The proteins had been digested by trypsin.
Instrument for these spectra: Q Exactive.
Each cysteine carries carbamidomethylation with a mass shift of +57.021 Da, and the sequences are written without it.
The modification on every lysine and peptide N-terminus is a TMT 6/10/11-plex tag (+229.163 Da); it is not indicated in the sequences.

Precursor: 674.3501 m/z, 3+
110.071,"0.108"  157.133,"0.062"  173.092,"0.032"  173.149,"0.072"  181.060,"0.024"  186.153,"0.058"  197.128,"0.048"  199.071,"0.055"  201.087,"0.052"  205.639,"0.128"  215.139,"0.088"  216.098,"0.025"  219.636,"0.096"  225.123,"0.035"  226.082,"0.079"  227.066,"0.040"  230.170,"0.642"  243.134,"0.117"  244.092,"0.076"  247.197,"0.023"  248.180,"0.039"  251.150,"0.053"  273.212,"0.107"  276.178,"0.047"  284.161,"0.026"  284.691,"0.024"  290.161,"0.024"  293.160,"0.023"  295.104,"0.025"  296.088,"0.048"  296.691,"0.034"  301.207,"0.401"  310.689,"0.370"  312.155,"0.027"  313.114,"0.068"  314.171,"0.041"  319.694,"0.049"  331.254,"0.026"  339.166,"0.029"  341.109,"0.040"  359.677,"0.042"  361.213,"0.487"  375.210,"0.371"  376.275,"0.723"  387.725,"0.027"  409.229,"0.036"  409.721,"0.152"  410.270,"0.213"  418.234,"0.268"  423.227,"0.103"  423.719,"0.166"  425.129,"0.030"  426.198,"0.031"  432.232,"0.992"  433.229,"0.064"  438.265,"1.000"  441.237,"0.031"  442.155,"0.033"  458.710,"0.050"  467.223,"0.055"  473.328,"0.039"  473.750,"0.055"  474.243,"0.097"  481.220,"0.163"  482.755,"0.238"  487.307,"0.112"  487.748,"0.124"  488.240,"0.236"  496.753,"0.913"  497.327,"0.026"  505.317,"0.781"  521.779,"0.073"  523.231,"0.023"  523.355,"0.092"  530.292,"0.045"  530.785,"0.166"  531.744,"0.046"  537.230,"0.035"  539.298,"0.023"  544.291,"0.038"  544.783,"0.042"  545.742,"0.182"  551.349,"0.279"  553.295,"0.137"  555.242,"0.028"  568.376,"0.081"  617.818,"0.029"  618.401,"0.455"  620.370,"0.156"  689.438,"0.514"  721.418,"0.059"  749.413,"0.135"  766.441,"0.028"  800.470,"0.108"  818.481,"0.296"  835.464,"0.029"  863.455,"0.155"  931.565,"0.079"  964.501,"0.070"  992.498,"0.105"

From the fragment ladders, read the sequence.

Precursor m/z = 674.3501, charge = 3+, neutral mass = 2020.028 Da.

Take water plus a proton (19.018) as the start and read the y series from the C-terminus:
y1 376.275: +357.257 = K(+229.16)
y2 505.317: +129.042 = E
y3 618.401: +113.084 = L/I
y4 689.438: +71.037 = A
y5 818.481: +129.043 = E
y6 931.565: +113.084 = L/I
From the last y ion up to MH+: 1089.47 = an unassigned stretch

Starting from a proton (1.007), the b series reads from the N-terminus:
b1 301.207: +300.200 = A with the terminal +229.16
b2 438.265: +137.058 = H
b3 551.349: +113.084 = L/I

Joining the ladders at b 551.349 and y 931.565: 539.13 = an unassigned stretch

These steps get as far as AHL[539.13 Da]LEALEK, leaving the gaps open. Leu and Ile weigh the same, so both are written L.

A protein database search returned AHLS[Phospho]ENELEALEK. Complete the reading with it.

S[Phospho]ENE weighs 539.126, for the gap of 539.13.
Whole peptide: calculated 2020.028 Da, measured 2020.028.

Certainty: very strong
Assigned peaks:
ion	m/z
y1	376.275
y2	505.317
y3	618.401
y4	689.438
y5	818.481
y6	931.565
b1	301.207
b2	438.265
b2++	219.636
b3	551.349
b3++	276.178
b4++	359.677
b6++	481.220
b7++	545.742
y2-H2O	487.307
y5-H2O	800.470
b4-H3PO4	620.370
b4-H3PO4++	310.689
b5-H3PO4	749.413
b5-H3PO4++	375.210
b6-H3PO4	863.455
b6-H3PO4++	432.232
b7-H3PO4	992.498
b7-H3PO4++	496.753
b7-NH3++	537.230
b8-H3PO4++	553.295
b9-H3PO4++	617.818
a1	273.212
a2	410.270
a3	523.355
internal EA-CO	173.092
internal EA	201.087
internal EL-CO	215.139
internal EN-CO	216.098
internal EL-H2O	225.123
internal EN-H2O	226.082
internal EL	243.134
internal EN	244.092
internal HL	251.150
internal LEA	314.171
Imm-H	110.071
cleaved tag	230.170